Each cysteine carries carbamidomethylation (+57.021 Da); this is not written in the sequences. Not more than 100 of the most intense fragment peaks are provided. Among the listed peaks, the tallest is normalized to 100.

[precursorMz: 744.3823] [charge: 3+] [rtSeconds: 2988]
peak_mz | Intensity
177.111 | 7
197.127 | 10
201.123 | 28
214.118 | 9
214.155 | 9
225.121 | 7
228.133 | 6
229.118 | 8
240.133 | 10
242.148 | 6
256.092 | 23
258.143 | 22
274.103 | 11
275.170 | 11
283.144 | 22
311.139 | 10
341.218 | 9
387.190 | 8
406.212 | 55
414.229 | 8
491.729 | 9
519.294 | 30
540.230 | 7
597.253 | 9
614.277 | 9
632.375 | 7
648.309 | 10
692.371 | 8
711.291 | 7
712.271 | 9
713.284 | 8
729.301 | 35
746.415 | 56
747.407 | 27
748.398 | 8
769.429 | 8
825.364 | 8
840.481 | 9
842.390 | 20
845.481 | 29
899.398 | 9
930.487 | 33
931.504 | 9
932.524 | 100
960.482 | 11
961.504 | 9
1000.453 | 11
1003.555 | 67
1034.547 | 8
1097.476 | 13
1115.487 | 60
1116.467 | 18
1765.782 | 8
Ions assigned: 275.170 y2 +QK, 406.212 y3 +M, 519.294 y4 +L, 632.375 y5 +I, 746.415 y6 +N, 845.481 y7 +V, 932.524 y8 +S, 1003.555 y9 +A, 242.148 b2 +QI, 614.277 b5 +ENE, 729.301 b6 +D, 842.390 b7 +L, 899.398 b8 +G, 1000.453 b9 +T, 1115.487 b10 +D, 258.143 y2-NH3, 225.121 b2-NH3, 597.253 b5-NH3, 711.291 b6-H2O, 712.271 b6-NH3, 825.364 b7-NH3, 1097.476 b10-H2O, 214.155 a2, 201.123 internal-DL-CO, 214.118 internal-VN, 228.133 internal-NI, 229.118 internal-DL, 256.092 internal-GTD-H2O, 274.103 internal-GTD, 341.218 internal-NIL, 414.229 internal-SVNI
Peptide matches:
1) QIENEDLGTDLASVNILMQK, 99%
Precursor error: +4.5 ppm
Explained intensity: 73%
Backbone bonds with an ion: 15 of 19
Protein's organism: Nezara viridula

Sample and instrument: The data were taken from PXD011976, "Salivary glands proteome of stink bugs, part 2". This sample is of Nezara viridula origin. Salivary glands from four mature females dissected, crushed and sonicated in extraction buffer; reduced, alkylated, cleaned up with a 2D Clean-Up Kit, digested in solution with trypsin; LC-MS/MS on Q Exactive Plus, positive ion mode. The sample: material: salivary glands; sex and stage: mature female; extract: soluble protein extract, trypsin digest. For digestion, trypsin was used. Data were collected on Q Exactive Plus.